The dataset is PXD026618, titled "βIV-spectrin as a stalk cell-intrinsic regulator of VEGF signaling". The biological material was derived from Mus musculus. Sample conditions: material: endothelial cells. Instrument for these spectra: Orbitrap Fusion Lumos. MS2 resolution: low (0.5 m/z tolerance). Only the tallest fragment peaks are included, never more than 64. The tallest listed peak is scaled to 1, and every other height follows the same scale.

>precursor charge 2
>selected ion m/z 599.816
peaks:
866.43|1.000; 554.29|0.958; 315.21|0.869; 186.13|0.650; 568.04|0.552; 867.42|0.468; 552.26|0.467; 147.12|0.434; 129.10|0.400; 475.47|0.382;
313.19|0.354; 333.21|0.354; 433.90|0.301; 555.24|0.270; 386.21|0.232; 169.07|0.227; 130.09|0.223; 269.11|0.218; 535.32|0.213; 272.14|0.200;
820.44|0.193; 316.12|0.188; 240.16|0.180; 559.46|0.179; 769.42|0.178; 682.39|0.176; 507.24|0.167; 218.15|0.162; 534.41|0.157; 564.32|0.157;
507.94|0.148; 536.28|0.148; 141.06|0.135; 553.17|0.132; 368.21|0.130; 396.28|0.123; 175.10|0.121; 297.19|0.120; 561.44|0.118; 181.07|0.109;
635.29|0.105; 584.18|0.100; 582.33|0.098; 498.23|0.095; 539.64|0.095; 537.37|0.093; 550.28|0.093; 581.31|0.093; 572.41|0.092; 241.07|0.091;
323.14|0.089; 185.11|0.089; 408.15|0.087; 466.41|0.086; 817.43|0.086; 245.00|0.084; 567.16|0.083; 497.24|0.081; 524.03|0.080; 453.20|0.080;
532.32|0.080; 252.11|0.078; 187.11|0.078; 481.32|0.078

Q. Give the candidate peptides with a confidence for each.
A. ANM[Oxidation]PSKPAAPAK
Probability correct: 99%

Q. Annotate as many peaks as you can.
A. 866.43 [y9+], 554.29 [y6+], 315.21 [y3+], 186.13 [b2+], 867.42 [y9+ iso1], 147.12 [y1+], 129.10 [y1-H2O+], 333.21 [b3+], 433.90 [y9++], 555.24 [y6+ iso1], 386.21 [y4+], 169.07 [b2-NH3+], 769.42 [y8+], 682.39 [y7+], 507.24 [y10++], 218.15 [y2+], 564.32 [y11++], 368.21 [y4-H2O+], 297.19 [y3-H2O+]

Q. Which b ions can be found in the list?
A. b2 and b3.

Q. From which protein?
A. Cytoskeleton-associated protein 5 (Ckap5, A2AGT5), residues 1078 to 1089.